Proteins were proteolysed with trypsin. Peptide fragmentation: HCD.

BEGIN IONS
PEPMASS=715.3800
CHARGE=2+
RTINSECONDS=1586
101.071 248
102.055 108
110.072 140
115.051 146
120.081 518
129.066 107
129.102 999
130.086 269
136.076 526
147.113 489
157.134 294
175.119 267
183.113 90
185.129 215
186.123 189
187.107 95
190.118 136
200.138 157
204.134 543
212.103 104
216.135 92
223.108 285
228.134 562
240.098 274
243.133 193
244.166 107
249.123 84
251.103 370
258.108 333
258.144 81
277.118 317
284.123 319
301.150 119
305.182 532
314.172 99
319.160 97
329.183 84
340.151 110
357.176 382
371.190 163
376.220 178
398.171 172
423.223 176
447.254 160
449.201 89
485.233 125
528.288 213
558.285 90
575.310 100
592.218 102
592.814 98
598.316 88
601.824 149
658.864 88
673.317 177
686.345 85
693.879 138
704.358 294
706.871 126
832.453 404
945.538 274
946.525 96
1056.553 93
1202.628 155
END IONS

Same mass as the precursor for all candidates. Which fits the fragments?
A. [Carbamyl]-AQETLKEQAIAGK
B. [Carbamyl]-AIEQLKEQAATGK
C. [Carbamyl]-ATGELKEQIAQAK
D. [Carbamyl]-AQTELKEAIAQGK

Pick B, [Carbamyl]-AIEQLKEQAATGK. The matched b and y ions number 3 for A, 16 for B, 2 for C and 3 for D.

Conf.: 90%
Peak annotations:
* 101.071 = immonium Q
* 102.055 = immonium E
* 115.051 = b1
* 129.102 = y1-18
* 130.086 = y1-17
* 147.113 = y1
* 186.123 = y2-18
* 187.107 = y2-17
* 200.138 = a2
* 204.134 = y2
* 228.134 = b2
* 240.098 = internal EQ-18
* 243.133 = internal IE
* 258.108 = internal EQ
* 258.144 = internal KE
* 301.150 = internal AATG
* 305.182 = y3
* 329.183 = a3
* 357.176 = b3
* 371.190 = internal IEQ
* 376.220 = y4
* 447.254 = y5
* 485.233 = b4
* 528.288 = y10-18^2
* 558.285 = y6-17
* 575.310 = y6
* 592.814 = y11-18^2
* 598.316 = b5
* 601.824 = y11^2
* 686.345 = y7-18
* 704.358 = y7
* 706.871 = precursor-17^2
* 832.453 = y8
* 945.538 = y9
* 1056.553 = y10-17
* 1202.628 = y11